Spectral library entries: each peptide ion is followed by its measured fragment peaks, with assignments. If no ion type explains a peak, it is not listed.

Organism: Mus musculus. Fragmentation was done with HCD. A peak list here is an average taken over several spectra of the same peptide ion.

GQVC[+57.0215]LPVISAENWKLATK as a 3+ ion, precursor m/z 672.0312
147.112 | 7 [y1]
159.091 | 9 [W immonium]
169.060 | 37 [b2-NH3]
186.086 | 100 [b2]
285.155 | 21 [b3]
310.210 | 21 [internal LPV]
373.188 | 7 [internal VC[+57.0215]L]
470.238 | 8 [internal VC[+57.0215]LP]
560.370 | 15 [y5]
630.847 | 16 [y11++]
728.905 | 44 [y13++]
746.454 | 8 [y6]
785.449 | 8 [y14++]
860.492 | 14 [y7]
989.532 | 16 [y8]
1060.568 | 15 [y9]
1147.602 | 46 [y10]
1260.684 | 31 [y11]
1456.804 | 24 [y13]
Confidence: almost certain, 99%

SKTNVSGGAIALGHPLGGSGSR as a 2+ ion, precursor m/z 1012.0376
175.118 | 7 [y1]
216.097 | 36 [internal TN]
315.165 | 9 [internal TNV]
319.170 | 4 [y3]
463.223 | 5 [y5]
520.244 | 17 [y6]
633.325 | 4 [y7]
712.365 | 3 [y8-H2O]
713.354 | 4 [b8-H2O]
730.380 | 100 [y8]
867.438 | 22 [y9]
924.460 | 56 [y10]
1037.544 | 37 [y11]
1091.559 | 3 [y12-NH3]
1108.579 | 60 [y12]
1221.663 | 24 [y13]
1292.699 | 11 [y14]
1349.727 | 11 [y15]
1406.740 | 18 [y16]
Confidence: almost certain, 99%

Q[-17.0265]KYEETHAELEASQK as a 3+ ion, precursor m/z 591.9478
129.102 | 100 [y1-H2O]
130.086 | 17 [y1-NH3]
136.076 | 18 [Y immonium]
147.113 | 22 [y1]
201.087 | 5 [internal AE]
209.103 | 4 [internal HA]
216.098 | 5 [internal SQ]
222.123 | 20 [b2-H2O]
223.107 | 6 [b2-NH3]
239.113 | 9 [internal TH]
240.134 | 43 [b2]
257.160 | 9 [y2-H2O]
258.144 | 15 [y2-NH3]
265.118 | 8 [internal YE-CO]
275.171 | 7 [y2]
293.113 | 10 [internal YE]
362.202 | 15 [y3]
375.204 | 6 [a3]
385.186 | 13 [b3-H2O]
403.197 | 13 [b3]
433.240 | 13 [y4]
450.198 | 9 [b7++]
506.757 | 10 [y9++]
532.235 | 5 [b4]
550.232 | 11 [b9++]
557.282 | 6 [y10++]
562.284 | 12 [y5]
621.802 | 5 [y11++]
661.279 | 4 [b5]
671.301 | 5 [b11++]
675.371 | 13 [y6]
686.318 | 5 [y12++]
686.825 | 5 [y12++ isotope]
744.316 | 5 [b6-H2O]
762.332 | 4 [b6]
767.855 | 10 [y13++]
768.356 | 10 [y13++ isotope]
786.395 | 4 [y7-H2O]
804.408 | 16 [y7]
875.445 | 28 [y8]
899.392 | 4 [b7]
970.425 | 4 [b8]
1012.502 | 6 [y9]
1099.472 | 7 [b9]
Confidence: almost certain, 99%

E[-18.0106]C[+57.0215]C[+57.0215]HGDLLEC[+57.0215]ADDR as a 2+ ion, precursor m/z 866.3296
133.043 | 10 [C(cam) immonium]
175.119 | 54 [y1]
195.087 | 5 [internal HG]
272.068 | 4 [b2]
273.118 | 4 [y2-NH3]
290.146 | 99 [y2]
405.173 | 8 [y3]
476.210 | 12 [y4]
541.165 | 52 [a4]
569.160 | 41 [b4]
619.215 | 5 [y5-NH3]
626.181 | 21 [b5]
636.240 | 51 [y5]
650.782 | 30 [y11++]
741.208 | 69 [b6]
747.266 | 7 [y6-H2O]
765.281 | 47 [y6]
826.293 | 17 [a7]
854.294 | 44 [b7]
857.318 | 16 [precursor-H2O++]
878.367 | 46 [y7]
939.382 | 7 [a8]
967.376 | 29 [b8]
991.449 | 42 [y8]
1096.415 | 28 [b9]
1106.477 | 26 [y9]
1145.479 | 4 [y10-H2O]
1163.500 | 100 [y10]
1300.557 | 14 [y11]
1442.508 | 27 [b12]
1557.530 | 9 [b13]
Confidence: almost certain, 99%